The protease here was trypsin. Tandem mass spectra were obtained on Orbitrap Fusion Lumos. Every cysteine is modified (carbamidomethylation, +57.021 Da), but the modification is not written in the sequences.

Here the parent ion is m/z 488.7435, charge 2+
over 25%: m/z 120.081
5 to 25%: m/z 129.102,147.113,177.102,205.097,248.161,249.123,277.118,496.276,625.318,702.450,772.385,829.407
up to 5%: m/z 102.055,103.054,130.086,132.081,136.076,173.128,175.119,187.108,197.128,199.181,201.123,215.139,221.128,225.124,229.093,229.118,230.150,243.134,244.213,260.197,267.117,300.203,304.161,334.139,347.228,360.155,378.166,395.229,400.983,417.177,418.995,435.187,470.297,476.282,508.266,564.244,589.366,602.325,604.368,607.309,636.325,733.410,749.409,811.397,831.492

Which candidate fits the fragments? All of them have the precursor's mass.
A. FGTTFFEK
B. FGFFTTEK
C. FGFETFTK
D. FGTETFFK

C, sequence FGFETFTK. How many b and y ions match? 4 for A, 5 for B, 8 for C and 5 for D.

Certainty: high
Assignments: imm. E = 102.055, imm. F = 120.081, y1-H2O = 129.102, y1-NH3 = 130.086, y1 = 147.113, a2 = 177.102, b2 = 205.097, internal TF-CO = 221.128, y2-H2O = 230.150, y2 = 248.161, internal TF = 249.123, internal FE = 277.118, y5-H2O++ = 304.161, internal GFE = 334.139, internal FET-H2O = 360.155, internal FET = 378.166, y3 = 395.229, internal GFET = 435.187, y4 = 496.276, b5-H2O = 564.244, y5-H2O = 607.309, y5 = 625.318, y6 = 772.385, y7-H2O = 811.397, y7 = 829.407